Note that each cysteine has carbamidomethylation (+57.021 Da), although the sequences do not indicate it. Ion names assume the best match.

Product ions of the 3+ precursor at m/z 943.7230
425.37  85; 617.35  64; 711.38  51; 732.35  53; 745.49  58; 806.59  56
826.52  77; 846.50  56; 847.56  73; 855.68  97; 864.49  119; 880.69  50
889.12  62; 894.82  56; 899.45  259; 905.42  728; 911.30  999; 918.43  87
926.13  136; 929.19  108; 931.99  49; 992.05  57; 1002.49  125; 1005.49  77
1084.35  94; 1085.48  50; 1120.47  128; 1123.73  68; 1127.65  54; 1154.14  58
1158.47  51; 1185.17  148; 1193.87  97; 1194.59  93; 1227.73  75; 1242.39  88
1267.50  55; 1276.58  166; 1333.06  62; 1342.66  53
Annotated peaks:
425.37  y3
617.35  b5
711.38  y6
732.35  b6
745.49  b14-H3PO4++
806.59  y15-H3PO4++
826.52  y7
847.56  b7
855.68  y15++
864.49  b16-H2O++
889.12  b17-H3PO4++
911.30  precursor-H3PO4+++
918.43  b8
929.19  b17-H2O++ or b17-NH3++
992.05  y18++
1002.49  b18++
1005.49  b9
1084.35  y9
1085.48  y9 isotope
1120.47  b10
1154.14  b22-H3PO4++
1158.47  b21-H2O++
1193.87  b22-H2O++
1227.73  b23-H3PO4++
1242.39  y11
1267.50  b23-H2O++
1276.58  b23++
1333.06  b24-H2O++
Ranking:
- RSFLLDDASDGNES(ph)GTEEDQSAFMK (85%)
- RSFLLDDASDGNESGT(ph)EEDQSAFMK (5%)
- RSFLLDDAS(ph)DGNESGTEEDQSAFMK (5%)
PTMs: phosphorylation on S14
Monoisotopic mass: 2828.1484 Da
Matched intensity: 64%
Bonds covered: 12 of 24
Neutral mass: 2828.147 Da
Residues the ladder does not order: R1-L5, G11-S14, G15-T16, Q20-A22, M24-K25

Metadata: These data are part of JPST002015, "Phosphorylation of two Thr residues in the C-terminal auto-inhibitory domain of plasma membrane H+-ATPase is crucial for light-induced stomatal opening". Material from Arabidopsis thaliana was analysed. The study asks how blue light activates the plasma membrane H+-ATPase in Arabidopsis guard cells. Guard cell protoplasts pre-illuminated with red light were given a blue light pulse and sampled before and at timepoints after the pulse for phosphoproteome analysis. Site-directed mutants of AHA1 phosphosites were used to test function. Recorded for this sample: material: guard cell protoplasts; extract: phosphopeptides (HAMMOC enrichment). Protein digestion was performed with trypsin. MS/MS acquired on LTQ Orbitrap. Fragment m/z values are accurate only to about 0.5.